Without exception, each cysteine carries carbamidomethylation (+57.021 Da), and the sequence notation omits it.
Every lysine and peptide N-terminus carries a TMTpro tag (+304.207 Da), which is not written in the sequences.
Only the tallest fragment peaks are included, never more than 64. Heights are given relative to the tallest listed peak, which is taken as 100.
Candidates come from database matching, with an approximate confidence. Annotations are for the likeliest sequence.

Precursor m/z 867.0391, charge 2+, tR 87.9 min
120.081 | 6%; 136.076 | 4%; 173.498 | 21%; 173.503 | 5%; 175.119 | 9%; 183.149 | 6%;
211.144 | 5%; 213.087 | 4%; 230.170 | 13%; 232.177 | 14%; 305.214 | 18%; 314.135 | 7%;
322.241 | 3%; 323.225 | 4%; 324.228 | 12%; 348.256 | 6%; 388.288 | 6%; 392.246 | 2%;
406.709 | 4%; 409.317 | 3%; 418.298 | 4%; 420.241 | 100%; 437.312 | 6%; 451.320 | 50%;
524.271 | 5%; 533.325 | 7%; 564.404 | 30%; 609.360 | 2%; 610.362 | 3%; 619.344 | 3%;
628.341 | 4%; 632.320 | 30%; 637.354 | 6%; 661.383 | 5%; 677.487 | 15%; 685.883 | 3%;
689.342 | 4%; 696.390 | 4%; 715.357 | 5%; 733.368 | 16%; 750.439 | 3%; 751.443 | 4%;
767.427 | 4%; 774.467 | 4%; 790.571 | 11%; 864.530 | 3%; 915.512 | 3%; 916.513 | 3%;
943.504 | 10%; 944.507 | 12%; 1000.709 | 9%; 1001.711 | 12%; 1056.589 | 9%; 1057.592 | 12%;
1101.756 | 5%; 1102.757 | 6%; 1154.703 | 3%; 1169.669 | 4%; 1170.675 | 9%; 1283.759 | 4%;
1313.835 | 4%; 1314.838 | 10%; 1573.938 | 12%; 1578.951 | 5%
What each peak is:
  183.149 int. PI-CO
  211.144 int. PI
  213.087 int. PD
  305.214 whole tag
  314.135 int. PDT
  324.228 int. PIL
  392.246 a1
  420.241 b1
  437.312 int. PILI
  451.320 y1
  524.271 int. PDTPI
  564.404 y2
  632.320 b3
  637.354 int. PDTPIL
  677.487 y3
  715.357 b4-H2O
  733.368 b4
  790.571 y4
  915.512 a6
  916.513 a6+i
  943.504 b6
  944.507 b6+i
  1000.709 y6
  1056.589 b7
  1101.756 y7
  1102.757 y7+i
  1169.669 b8
  1313.835 y9
Best hit: DPDTPILIIK, 0.99
Molecular formula: C68[13C]14H139N13[15N]4O22; Monoisotopic mass: 1732.0632 Da; Error: +0.3 ppm; Matched intensity: 64%; Cleavages seen: 7 of 9

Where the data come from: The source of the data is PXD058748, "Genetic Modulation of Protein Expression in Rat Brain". The sample was obtained from Rattus norvegicus. Experimental condition: material: whole brain. Digested with trypsin. Which instrument and fragmentation? Orbitrap Fusion and HCD.